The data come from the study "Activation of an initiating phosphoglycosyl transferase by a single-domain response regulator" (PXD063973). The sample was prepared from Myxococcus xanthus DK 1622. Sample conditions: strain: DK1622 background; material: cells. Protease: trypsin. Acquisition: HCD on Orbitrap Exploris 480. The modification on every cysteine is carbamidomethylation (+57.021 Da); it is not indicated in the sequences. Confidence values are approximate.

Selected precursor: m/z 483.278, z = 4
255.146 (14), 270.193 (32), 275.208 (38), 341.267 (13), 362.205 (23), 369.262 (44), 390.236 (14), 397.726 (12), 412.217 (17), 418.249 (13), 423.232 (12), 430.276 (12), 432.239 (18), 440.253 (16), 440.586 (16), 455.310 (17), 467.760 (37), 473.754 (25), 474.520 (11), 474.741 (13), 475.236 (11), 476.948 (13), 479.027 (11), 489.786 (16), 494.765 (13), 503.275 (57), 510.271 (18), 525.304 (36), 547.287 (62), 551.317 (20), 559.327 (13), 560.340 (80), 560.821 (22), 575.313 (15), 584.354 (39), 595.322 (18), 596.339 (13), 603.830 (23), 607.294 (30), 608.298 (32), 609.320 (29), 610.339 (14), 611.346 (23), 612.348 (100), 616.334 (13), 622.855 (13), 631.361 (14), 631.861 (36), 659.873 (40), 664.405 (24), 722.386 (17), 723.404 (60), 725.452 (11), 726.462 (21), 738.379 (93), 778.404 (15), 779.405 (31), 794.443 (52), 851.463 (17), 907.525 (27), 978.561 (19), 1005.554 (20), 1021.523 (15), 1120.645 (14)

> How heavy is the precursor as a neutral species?
From (m/z − 1.00728) × 4 we get 1929.083 Da.

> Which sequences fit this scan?
RIVNEPTAAALAYGLDKK
Certainty: fairly confident, 90%

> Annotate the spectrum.
270.193 -> b2, 275.208 -> y2, 341.267 -> a3, 362.205 -> y6^2+, 369.262 -> b3, 390.236 -> y3, 397.726 -> y7^2+, 412.217 -> PTAAA internal, 432.239 -> b8-H2O^2+, 440.253 -> y13^3+, 440.586 -> y13^3+ 13C, 467.760 -> b9-H2O^2+, 489.786 -> y9^2+, 503.275 -> b10-H2O^2+, 525.304 -> y10^2+, 560.340 -> y5, 560.821 -> y11^2+, 584.354 -> a5, 611.346 -> y12^2+, 612.348 -> b5, 659.873 -> y13^2+, 723.404 -> y6, 794.443 -> y7, 907.525 -> y8, 978.561 -> y9, 1005.554 -> b10-H2O, 1120.645 -> y11